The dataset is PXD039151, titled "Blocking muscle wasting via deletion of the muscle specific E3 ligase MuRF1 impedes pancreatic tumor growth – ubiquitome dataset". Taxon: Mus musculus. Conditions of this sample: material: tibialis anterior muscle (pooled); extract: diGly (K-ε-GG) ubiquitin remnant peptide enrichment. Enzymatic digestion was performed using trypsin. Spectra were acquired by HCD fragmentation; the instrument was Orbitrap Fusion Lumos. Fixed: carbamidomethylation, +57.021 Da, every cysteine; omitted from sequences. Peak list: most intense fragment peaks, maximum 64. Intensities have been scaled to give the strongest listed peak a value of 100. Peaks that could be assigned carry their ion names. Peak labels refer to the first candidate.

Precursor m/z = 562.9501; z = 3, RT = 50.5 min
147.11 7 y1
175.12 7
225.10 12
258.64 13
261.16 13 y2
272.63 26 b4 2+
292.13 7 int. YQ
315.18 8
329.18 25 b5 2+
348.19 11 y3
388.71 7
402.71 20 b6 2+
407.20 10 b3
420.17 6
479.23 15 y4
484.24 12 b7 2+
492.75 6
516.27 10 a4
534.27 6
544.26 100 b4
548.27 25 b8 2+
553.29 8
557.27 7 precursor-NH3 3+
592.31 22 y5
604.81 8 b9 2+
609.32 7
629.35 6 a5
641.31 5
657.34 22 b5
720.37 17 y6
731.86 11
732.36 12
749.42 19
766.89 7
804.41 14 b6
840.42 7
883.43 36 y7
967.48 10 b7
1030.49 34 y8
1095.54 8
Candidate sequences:
1. RSYHIFYQIMSNK | 99%
Elemental formula: C77H115N21O20S | Calculated mass: 1685.8348 Da | Precursor error: -3.7 ppm | Matched intensity: 75% | Residues whose order the peaks leave open: R1-Y3